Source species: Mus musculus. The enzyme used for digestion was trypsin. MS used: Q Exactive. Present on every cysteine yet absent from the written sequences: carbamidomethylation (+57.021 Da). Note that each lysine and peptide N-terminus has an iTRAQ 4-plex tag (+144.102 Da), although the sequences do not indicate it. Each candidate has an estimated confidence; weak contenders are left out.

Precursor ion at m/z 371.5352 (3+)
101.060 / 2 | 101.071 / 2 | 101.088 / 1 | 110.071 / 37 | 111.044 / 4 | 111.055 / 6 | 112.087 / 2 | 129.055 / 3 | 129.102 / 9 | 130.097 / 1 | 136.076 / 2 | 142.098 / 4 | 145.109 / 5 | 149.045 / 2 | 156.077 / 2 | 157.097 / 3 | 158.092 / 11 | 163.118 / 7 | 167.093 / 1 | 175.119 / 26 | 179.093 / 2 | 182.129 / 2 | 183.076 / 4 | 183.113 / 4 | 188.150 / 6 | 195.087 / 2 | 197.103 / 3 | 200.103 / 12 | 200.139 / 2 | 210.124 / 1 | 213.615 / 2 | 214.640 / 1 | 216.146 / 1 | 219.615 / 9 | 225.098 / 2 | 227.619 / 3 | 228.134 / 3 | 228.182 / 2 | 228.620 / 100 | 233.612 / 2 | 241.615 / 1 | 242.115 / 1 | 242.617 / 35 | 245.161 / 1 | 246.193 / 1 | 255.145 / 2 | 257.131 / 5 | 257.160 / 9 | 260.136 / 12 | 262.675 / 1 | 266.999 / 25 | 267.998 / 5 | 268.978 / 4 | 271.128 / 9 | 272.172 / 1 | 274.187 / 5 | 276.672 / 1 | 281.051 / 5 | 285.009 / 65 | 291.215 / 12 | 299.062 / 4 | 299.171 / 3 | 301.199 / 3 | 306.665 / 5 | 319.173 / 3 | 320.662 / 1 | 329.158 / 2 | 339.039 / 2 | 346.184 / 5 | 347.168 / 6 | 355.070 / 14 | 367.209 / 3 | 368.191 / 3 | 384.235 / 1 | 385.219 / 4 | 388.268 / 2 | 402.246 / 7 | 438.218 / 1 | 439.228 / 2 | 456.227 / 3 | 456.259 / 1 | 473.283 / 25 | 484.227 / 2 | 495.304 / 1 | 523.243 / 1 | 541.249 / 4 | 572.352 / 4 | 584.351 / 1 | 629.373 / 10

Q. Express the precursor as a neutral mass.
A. 1111.584 Da, found by subtracting 1.00728 from the m/z and multiplying the difference by 3.

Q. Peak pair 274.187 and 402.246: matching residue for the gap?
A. The residue matching the gap of 128.059 is glutamine (Q), residue mass 128.059.

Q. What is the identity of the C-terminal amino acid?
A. That is arginine (R).

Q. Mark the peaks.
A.
175.119 → y1
274.187 → y2
402.246 → y3
473.283 → y4
572.352 → y5
629.373 → y6
260.136 → b1
347.168 → b2
484.227 → b3
242.617 → b3++
541.249 → b4
271.128 → b4++
320.662 → b5++
158.092 → y1-NH3
257.160 → y2-NH3
384.235 → y3-H2O
385.219 → y3-NH3
456.259 → y4-NH3
329.158 → b2-H2O
233.612 → b3-H2O++
523.243 → b4-H2O
319.173 → a2
228.134 → internal-GVA
299.171 → internal-VAQ
101.071 → immonium Q
110.071 → immonium H
112.087 → immonium R-NH3
145.109 → tag ion

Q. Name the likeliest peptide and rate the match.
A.
- DSHGVAQVR (99%)

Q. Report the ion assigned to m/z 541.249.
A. At m/z 541.249 the ion is b4, which denotes the first 4 residues (DSHG), charge 1+.

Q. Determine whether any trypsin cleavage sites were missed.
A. None.

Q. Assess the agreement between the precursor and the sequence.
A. theoretical_mz=371.5358; error=-1.6 ppm.

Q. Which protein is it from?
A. Small ribosomal subunit protein uS15 (Rps13, P62301), residues 56 to 64.